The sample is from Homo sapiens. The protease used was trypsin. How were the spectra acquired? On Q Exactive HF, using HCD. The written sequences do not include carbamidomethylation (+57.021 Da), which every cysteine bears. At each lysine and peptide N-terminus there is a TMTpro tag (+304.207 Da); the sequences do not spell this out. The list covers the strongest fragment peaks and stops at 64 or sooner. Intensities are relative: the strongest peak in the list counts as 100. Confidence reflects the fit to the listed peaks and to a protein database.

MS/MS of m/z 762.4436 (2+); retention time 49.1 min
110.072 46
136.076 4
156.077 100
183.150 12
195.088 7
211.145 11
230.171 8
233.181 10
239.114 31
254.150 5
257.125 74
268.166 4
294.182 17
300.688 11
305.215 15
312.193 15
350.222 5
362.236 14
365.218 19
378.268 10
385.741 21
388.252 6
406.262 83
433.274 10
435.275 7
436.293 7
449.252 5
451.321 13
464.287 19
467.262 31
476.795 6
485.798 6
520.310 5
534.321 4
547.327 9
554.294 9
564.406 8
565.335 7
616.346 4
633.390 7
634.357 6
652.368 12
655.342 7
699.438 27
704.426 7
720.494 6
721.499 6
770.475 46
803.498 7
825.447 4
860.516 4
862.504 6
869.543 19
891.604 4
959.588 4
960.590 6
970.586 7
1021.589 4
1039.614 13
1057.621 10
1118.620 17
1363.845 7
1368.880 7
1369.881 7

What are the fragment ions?
156.077  y1
257.125  y2
467.262  y4
554.294  y5
655.342  y6
825.447  y8
1118.620  y11
406.262  b1
699.438  b4
770.475  b5
869.543  b6
970.586  b7
1057.621  b8
239.114  y2-18
449.252  y4-18
1039.614  b8-18
378.268  a1
183.150  internal-PI-28
211.145  internal-PI
268.166  internal-PVA
294.182  internal-PPV
312.193  internal-PIT
365.218  internal-PPVA
464.287  internal-PPVAV
565.335  internal-PPVAVT
110.072  immonium H
305.215  tag ion

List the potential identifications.
TPPVAVTSPITH [very strong, 99%]